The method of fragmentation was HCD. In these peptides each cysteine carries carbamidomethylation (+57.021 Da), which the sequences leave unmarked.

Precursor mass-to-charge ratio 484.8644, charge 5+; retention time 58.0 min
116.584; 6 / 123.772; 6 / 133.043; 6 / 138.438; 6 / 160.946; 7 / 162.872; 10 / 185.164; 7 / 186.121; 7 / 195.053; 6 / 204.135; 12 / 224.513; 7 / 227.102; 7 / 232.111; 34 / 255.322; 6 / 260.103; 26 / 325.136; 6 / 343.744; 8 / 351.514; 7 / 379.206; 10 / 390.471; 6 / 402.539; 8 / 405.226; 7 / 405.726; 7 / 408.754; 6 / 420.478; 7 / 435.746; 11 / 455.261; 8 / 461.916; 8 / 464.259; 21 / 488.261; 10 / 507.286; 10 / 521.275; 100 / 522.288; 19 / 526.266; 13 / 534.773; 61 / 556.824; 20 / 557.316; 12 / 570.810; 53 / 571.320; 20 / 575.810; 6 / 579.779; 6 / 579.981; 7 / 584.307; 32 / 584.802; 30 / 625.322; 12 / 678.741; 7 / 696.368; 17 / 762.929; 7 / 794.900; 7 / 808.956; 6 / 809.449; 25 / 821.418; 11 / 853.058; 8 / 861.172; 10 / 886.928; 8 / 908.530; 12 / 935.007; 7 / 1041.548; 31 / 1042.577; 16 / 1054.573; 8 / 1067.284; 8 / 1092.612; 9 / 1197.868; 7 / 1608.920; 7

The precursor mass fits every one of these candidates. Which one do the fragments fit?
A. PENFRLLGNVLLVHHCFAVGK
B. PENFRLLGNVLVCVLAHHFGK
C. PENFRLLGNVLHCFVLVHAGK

Candidate B: PENFRLLGNVLVCVLAHHFGK. b and y ion matches: 9 for A, 15 for B and 9 for C.

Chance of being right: 99%
Marked peaks:
* 133.043 = immonium C(cam)
* 204.135 = y2
* 227.102 = b2
* 379.206 = b6++
* 405.226 = y7++
* 435.746 = b7++
* 464.259 = b8++
* 488.261 = y4
* 521.275 = b9++
* 526.266 = y9-NH3++
* 534.773 = y9++
* 570.810 = b10++
* 584.307 = y10++
* 625.322 = y5
* 696.368 = y6
* 809.449 = y7
* 1041.548 = b9